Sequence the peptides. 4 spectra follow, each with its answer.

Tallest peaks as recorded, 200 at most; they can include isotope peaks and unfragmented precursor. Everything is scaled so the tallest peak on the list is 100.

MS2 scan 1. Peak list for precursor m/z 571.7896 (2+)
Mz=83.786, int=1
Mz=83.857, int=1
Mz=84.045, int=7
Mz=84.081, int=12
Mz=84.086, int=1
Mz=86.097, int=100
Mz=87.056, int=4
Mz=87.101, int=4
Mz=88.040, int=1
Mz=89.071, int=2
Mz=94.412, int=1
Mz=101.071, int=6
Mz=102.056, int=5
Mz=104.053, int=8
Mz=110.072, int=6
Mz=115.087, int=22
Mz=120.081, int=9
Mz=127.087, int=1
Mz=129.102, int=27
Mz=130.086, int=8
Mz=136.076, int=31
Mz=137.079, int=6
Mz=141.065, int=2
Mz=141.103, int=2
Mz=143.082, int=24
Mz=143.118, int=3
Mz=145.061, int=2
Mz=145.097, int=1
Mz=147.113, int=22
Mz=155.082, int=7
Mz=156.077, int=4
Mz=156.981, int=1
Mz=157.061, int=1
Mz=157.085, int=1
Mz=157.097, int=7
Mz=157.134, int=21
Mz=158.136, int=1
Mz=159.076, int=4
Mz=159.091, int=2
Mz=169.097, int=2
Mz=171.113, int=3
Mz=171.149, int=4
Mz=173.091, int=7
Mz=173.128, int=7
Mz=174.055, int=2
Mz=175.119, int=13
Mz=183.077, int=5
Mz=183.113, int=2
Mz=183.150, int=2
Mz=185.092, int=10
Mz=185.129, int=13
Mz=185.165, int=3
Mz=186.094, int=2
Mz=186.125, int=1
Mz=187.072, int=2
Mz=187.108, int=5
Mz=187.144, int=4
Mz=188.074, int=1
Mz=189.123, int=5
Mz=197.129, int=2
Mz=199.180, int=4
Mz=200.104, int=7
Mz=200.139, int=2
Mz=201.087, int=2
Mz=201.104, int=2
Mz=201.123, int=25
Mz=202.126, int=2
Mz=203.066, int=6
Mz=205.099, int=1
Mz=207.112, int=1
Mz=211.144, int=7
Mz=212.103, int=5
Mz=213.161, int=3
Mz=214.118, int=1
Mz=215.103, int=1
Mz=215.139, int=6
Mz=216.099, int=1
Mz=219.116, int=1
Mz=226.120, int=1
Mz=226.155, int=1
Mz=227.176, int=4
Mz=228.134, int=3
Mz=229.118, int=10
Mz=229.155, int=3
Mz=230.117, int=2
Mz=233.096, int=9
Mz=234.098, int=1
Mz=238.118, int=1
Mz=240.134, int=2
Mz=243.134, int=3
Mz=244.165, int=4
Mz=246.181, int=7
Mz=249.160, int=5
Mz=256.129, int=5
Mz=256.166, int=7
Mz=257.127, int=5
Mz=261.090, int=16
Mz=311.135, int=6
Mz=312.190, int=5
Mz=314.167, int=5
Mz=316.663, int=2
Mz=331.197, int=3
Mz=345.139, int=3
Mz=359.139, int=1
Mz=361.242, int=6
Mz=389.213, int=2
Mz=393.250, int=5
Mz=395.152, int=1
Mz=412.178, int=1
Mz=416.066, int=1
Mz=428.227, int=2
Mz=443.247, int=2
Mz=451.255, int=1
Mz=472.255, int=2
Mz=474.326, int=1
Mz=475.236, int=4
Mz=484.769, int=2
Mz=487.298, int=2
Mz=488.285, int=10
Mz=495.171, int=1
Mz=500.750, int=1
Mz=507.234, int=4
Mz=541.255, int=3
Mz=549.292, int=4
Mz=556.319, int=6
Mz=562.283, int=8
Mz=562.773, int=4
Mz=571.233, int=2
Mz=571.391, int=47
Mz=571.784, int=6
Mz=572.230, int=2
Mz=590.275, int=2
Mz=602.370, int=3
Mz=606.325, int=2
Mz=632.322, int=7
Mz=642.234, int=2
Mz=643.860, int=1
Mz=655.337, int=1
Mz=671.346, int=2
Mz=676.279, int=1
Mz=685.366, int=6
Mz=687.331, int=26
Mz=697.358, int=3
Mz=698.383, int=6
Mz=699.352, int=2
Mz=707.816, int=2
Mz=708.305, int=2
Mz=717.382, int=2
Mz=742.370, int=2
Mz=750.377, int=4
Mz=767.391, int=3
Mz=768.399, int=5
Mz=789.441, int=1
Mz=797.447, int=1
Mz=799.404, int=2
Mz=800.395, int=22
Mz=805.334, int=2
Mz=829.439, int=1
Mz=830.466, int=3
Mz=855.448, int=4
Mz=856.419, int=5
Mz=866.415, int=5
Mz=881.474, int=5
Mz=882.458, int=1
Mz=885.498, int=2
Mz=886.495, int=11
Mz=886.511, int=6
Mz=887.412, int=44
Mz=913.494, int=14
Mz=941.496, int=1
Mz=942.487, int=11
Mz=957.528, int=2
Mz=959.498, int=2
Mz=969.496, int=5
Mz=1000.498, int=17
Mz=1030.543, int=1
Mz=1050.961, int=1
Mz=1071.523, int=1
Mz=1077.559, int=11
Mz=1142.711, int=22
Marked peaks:
m/z 147.113: y1
m/z 246.181: y2
m/z 393.250: y3
m/z 556.319: y4
m/z 887.412: y7
m/z 1000.498: y8
m/z 500.750: y8++
m/z 143.082: b2
m/z 256.166: b3
m/z 129.102: y1-H2O
m/z 130.086: y1-NH3
m/z 229.155: y2-NH3
m/z 115.087: a2
m/z 495.171: int. SDEY
m/z 84.045: Imm-E-H2O
m/z 84.081: Imm-K-NH3
m/z 86.097: Imm-L/I
m/z 88.040: Imm-D
m/z 102.056: Imm-E
m/z 120.081: Imm-F
m/z 136.076: Imm-Y
m/z 87.101: Imm-L/I isotope
m/z 137.079: Imm-Y isotope
Shortlist:
* AALSDEYFVK - 0.99
Share of listed intensity explained: 35%; Bond coverage: 6 of 9; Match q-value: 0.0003

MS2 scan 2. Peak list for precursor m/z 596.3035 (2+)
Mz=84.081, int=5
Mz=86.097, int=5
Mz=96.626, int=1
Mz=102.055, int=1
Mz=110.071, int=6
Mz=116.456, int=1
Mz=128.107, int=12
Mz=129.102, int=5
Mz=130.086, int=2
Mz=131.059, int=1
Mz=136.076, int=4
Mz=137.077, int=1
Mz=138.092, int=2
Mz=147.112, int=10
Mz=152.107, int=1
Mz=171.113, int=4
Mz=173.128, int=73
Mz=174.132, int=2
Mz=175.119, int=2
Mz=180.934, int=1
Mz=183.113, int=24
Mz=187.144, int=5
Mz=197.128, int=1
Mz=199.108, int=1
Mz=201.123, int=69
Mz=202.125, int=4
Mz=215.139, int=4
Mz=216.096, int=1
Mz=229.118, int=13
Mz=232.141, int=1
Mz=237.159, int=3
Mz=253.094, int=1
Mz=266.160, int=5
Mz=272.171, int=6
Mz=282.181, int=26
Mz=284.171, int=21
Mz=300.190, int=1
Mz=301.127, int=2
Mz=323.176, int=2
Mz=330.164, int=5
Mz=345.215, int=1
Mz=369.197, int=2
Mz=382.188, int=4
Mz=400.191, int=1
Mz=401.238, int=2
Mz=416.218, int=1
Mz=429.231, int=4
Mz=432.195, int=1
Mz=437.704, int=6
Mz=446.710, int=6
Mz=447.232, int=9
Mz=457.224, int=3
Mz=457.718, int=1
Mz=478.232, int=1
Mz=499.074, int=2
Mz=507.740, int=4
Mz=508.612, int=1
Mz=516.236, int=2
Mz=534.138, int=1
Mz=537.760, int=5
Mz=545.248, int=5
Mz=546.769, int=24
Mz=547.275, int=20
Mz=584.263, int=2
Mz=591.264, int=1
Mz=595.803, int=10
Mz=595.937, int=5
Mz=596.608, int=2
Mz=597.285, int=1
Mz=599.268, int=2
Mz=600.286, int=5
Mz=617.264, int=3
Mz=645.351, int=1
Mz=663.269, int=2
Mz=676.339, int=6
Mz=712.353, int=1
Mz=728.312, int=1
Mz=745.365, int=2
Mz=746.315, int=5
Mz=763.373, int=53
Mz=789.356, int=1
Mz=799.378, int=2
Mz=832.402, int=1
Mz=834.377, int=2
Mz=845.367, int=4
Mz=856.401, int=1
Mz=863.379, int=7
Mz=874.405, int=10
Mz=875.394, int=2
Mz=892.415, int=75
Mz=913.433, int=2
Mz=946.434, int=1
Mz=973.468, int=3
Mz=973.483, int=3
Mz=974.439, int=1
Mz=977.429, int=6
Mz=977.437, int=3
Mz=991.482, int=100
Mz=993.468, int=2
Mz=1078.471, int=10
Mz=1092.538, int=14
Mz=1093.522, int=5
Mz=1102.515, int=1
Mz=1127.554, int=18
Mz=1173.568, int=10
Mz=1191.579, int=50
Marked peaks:
m/z 147.112: y1
m/z 284.171: y2
m/z 447.232: y3
m/z 676.339: y5
m/z 763.373: y6
m/z 382.188: y6++
m/z 892.415: y7
m/z 446.710: y7++
m/z 991.482: y8
m/z 1092.538: y9
m/z 546.769: y9++
m/z 201.123: b2
m/z 300.190: b3
m/z 429.231: b4
m/z 745.365: b7
m/z 129.102: y1-H2O
m/z 130.086: y1-NH3
m/z 266.160: y2-H2O
m/z 330.164: y5-NH3++
m/z 874.405: y7-H2O
m/z 875.394: y7-NH3
m/z 437.704: y7-H2O++
m/z 973.468: y8-H2O
m/z 537.760: y9-H2O++
m/z 183.113: b2-H2O
m/z 282.181: b3-H2O
m/z 173.128: a2
m/z 401.238: a4
m/z 216.096: int. SQ
m/z 229.118: int. VE
m/z 301.127: int. YH
m/z 84.081: Imm-K-NH3
m/z 102.055: Imm-E
m/z 110.071: Imm-H
m/z 136.076: Imm-Y
m/z 137.077: Imm-Y isotope
m/z 174.132: a2 isotope
m/z 202.125: b2 isotope
m/z 547.275: y9++ isotope
Shortlist:
* VTVESQTYHK - 0.99
Share of listed intensity explained: 71%; Bond coverage: 8 of 9; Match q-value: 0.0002

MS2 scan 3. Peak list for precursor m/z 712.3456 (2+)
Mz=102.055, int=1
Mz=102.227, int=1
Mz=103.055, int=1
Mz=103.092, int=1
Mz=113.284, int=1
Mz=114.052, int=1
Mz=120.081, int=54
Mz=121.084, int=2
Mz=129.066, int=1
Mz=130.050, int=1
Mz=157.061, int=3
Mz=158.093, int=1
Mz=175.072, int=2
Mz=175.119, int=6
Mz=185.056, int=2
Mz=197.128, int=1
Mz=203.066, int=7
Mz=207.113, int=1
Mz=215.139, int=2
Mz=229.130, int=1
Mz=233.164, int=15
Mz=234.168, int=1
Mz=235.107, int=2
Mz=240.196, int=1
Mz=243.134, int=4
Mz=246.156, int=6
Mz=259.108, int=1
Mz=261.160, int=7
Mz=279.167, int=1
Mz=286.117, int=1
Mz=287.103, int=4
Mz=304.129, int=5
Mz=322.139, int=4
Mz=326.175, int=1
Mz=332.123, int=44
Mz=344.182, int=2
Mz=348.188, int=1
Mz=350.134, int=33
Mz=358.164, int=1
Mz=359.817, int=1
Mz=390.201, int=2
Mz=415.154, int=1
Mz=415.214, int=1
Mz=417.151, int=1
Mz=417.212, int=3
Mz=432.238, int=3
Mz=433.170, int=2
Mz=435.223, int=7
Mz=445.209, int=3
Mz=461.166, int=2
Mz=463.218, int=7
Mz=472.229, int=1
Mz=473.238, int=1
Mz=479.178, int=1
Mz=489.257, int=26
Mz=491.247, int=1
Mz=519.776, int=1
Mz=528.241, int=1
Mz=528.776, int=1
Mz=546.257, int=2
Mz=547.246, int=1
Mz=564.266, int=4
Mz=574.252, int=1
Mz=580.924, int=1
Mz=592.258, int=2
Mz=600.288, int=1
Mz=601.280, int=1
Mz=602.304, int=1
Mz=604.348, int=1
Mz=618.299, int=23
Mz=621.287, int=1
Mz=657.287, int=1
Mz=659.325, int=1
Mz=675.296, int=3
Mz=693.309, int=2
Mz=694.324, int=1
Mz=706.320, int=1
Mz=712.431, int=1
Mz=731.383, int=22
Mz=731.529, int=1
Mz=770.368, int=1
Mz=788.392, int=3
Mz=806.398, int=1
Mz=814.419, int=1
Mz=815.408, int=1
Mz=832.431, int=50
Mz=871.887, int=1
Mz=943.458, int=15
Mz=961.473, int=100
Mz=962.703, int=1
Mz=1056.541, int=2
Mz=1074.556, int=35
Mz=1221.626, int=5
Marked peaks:
m/z 175.119: y1
m/z 731.383: y6
m/z 832.431: y7
m/z 961.473: y8
m/z 1074.556: y9
m/z 350.134: b3
m/z 463.218: b4
m/z 592.258: b5
m/z 693.309: b6
m/z 158.093: y1-NH3
m/z 814.419: y7-H2O
m/z 815.408: y7-NH3
m/z 943.458: y8-H2O
m/z 472.229: y8-H2O++
m/z 1056.541: y9-H2O
m/z 528.776: y9-H2O++
m/z 332.123: b3-H2O
m/z 445.209: b4-H2O
m/z 574.252: b5-H2O
m/z 675.296: b6-H2O
m/z 102.055: a1
m/z 322.139: a3
m/z 435.223: a4
m/z 564.266: a5
m/z 215.139: int. IE-CO
m/z 243.134: int. IE
m/z 344.182: int. IET
Shortlist:
* EYGIETNSQNLR - 0.90
Share of listed intensity explained: 63%; Bond coverage: 5 of 11; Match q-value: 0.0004

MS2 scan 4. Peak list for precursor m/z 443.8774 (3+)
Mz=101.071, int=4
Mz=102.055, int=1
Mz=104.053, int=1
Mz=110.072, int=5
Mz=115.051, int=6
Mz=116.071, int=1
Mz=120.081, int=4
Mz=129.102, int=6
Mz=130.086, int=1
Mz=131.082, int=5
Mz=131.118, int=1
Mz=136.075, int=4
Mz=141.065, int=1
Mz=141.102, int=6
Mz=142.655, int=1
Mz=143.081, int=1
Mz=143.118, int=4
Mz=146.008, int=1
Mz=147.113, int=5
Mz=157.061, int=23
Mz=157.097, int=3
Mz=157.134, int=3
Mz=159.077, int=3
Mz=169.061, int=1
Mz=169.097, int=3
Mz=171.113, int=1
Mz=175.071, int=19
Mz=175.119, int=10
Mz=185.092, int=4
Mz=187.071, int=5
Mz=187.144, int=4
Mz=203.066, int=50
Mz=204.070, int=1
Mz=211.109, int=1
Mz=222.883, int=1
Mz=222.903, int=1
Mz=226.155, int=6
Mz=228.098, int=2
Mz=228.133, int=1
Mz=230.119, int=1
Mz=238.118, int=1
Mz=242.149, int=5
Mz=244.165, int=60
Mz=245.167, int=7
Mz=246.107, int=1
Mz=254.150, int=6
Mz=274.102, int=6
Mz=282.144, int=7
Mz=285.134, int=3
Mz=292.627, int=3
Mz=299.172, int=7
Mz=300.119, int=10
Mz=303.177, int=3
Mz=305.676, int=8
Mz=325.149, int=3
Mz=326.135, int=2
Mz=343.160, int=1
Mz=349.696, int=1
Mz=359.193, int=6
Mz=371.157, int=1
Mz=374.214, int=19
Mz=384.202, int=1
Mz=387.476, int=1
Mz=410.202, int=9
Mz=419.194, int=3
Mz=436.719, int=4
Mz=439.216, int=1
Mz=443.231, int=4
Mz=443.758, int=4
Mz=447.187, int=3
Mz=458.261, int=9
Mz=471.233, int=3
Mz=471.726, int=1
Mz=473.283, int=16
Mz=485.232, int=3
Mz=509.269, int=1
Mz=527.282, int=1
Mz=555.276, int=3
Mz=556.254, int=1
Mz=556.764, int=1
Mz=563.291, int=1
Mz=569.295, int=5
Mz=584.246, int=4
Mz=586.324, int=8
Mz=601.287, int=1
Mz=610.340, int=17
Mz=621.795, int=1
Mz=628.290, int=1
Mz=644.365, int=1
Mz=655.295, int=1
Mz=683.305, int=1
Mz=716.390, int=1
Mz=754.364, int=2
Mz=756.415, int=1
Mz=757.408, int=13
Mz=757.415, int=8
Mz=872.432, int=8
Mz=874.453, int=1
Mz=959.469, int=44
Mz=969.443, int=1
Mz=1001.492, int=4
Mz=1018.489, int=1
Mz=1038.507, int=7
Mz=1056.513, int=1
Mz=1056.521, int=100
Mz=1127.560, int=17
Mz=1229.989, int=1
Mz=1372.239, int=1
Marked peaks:
m/z 175.119: y1
m/z 303.177: y2
m/z 374.214: y3
m/z 473.283: y4
m/z 610.340: y5
m/z 305.676: y5++
m/z 757.408: y6
m/z 872.432: y7
m/z 436.719: y7++
m/z 959.469: y8
m/z 1056.521: y9
m/z 1127.560: y10
m/z 621.795: y11++
m/z 203.066: b2
m/z 274.102: b3
m/z 371.157: b4
m/z 471.233: y8-H2O++
m/z 471.726: y8-NH3++
m/z 1038.507: y9-H2O
m/z 555.276: y10-H2O++
m/z 175.071: a2
m/z 246.107: a3
m/z 343.160: a4
m/z 141.102: int. AP-CO
m/z 143.118: int. VA-CO
m/z 157.097: int. PS-CO
m/z 159.077: int. DA-CO
m/z 169.097: int. AP
m/z 171.113: int. VA
m/z 185.092: int. PS
m/z 187.071: int. DA
m/z 285.134: int. FH
m/z 299.172: int. VAQ
m/z 300.119: int. PSD
m/z 384.202: int. FHV
m/z 447.187: int. PSDF
m/z 584.246: int. PSDFH
m/z 101.071: Imm-Q
m/z 110.072: Imm-H
m/z 120.081: Imm-F
m/z 204.070: b2 isotope
Shortlist:
* SDAPSDFHVAQR - 0.99
Share of listed intensity explained: 62%; Bond coverage: 11 of 11; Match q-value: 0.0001

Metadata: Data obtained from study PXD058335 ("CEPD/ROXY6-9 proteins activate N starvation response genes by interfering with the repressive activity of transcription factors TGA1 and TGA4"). Sample: Arabidopsis thaliana. The protease here was trypsin. Spectrometer: Q Exactive HF. Processing: isotope clusters collapsed and converted to charge 1; other peaks left as measured.